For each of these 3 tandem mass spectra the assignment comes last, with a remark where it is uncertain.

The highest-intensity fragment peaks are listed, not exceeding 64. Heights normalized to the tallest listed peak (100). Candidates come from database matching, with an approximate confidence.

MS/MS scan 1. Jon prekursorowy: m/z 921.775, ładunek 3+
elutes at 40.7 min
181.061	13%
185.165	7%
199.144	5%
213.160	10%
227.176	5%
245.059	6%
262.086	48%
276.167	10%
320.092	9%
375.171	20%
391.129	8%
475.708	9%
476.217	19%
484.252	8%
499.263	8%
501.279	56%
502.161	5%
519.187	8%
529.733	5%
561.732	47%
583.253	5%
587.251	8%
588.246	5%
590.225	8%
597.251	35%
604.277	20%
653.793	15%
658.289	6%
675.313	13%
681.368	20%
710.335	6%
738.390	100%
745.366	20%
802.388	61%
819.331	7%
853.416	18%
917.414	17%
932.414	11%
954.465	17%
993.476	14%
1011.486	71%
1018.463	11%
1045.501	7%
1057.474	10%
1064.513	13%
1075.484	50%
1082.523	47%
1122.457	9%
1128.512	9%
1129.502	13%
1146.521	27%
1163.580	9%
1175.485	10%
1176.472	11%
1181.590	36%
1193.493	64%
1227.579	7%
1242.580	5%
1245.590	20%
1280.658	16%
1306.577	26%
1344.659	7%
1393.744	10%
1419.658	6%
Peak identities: 276.167 (y2 +TR); 501.279 (y4 +PQ); 745.366 (y6 +PM[Oxidation]); 802.388 (y7 +G); 917.414 (y8 +D); 1018.463 (y9 +T); 1075.484 (y10 +G); 1146.521 (y11 +A); 1245.590 (y12 +V); 1344.659 (y13 +V); 1122.457 (b11); 1193.493 (b12 +A); 1306.577 (b13 +I); 1419.658 (b14 +L); 484.252 (y4-NH3); 681.368 (y6-CH4SO); 738.390 (y7-CH4SO); 853.416 (y8-CH4SO); 954.465 (y9-CH4SO); 1011.486 (y10-CH4SO); 1057.474 (y10-H2O); 529.733 (y10-NH3(2+)); 1082.523 (y11-CH4SO); 1128.512 (y11-H2O); 1129.502 (y11-NH3); 1181.590 (y12-CH4SO); 1227.579 (y12-H2O); 1280.658 (y13-CH4SO); 1393.744 (y14-CH4SO); 1175.485 (b12-H2O); 1176.472 (b12-NH3)
Assignment: NMITGAAQM[Dioxidation]DGAILVVAGTDGPM[Oxidation]PQTR
P(correct): 0.55
Alternatives: NM[Dioxidation]ITGAAQMDGAILVVAGTDGPM[Oxidation]PQTR - 0.25; NM[Dioxidation]ITGAAQMDGAILVVAGTDGP[Oxidation]MPQTR - 0.05

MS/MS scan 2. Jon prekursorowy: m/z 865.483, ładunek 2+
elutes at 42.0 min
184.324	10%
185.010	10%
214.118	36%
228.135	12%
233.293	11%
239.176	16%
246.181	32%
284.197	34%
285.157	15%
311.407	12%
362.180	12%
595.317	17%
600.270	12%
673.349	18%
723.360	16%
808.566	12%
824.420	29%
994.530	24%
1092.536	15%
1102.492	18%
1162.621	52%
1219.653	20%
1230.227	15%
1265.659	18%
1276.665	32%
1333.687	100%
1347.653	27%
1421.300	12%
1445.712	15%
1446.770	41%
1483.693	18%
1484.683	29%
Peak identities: no assignments
Assignment: none found

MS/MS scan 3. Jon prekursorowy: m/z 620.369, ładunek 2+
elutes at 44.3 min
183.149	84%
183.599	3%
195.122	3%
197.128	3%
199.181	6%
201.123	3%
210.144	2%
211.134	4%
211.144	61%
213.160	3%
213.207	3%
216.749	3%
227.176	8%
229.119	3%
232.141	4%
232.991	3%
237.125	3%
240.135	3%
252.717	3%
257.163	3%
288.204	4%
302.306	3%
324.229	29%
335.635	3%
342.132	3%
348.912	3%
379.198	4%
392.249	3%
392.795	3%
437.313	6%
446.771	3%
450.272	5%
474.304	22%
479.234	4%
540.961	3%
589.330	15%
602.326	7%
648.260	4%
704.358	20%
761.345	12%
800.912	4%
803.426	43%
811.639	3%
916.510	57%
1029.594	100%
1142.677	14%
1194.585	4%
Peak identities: 474.304 (y4); 589.330 (y5 +D); 704.358 (y6 +D); 803.426 (y7 +V); 916.510 (y8 +L); 1029.594 (y9 +I); 1142.677 (y10 +I); 211.144 (b2 +PI); 324.229 (b3 +I); 437.313 (b4 +L); 257.163 (y2-NH3); 183.149 (a2); 199.181 (internal II-CO); 201.123 (internal SI); 213.160 (internal LV); 227.176 (internal II)
Assignment: PIILVDDSIVR
P(correct): 0.99

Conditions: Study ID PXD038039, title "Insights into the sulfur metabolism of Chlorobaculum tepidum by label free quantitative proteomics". The sample was taken from Chlorobaculum tepidum TLS. Proteins were proteolysed with trypsin. Fragmentation mode: HCD.